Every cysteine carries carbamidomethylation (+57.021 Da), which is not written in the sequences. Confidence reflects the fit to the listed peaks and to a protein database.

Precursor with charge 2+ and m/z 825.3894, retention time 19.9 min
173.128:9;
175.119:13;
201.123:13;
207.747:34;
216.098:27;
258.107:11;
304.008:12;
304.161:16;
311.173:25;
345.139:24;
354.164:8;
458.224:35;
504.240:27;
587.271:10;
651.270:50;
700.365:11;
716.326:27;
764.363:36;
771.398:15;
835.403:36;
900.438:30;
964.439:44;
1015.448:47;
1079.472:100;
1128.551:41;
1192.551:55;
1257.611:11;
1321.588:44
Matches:
1) LSQELDEAIM(ox)AEER (prob. 0.99)
Intensity explained: 85%
Cleavages seen: 11 of 13
Species: Homo sapiens
Residues the ladder does not order: L1-S2, A11-E12
Ion assignments:
y1 +R	175.119
y2 +E	304.161
y4 +AE	504.240
y5 +M(ox)	651.270
y6 +I	764.363
y7 +A	835.403
y8 +E	964.439
y9 +D	1079.472
y10 +L	1192.551
y11 +E	1321.588
b2 +LS	201.123
b4 +QE	458.224
y6-64	700.365
y7-64	771.398
y8-64	900.438
y10-64	1128.551
y12-18^2	716.326
b3-18	311.173
a2	173.128
internal SQ	216.098
internal QE	258.107
internal SQE	345.139

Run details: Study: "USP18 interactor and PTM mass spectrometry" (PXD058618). Source species: Homo sapiens. The sample: strain: HEK293T; material: cells (immunoprecipitate gel band); extract: anti-FLAG immunoprecipitation. The proteins underwent trypsin digestion. Instrument and fragmentation method: Q Exactive HF, HCD.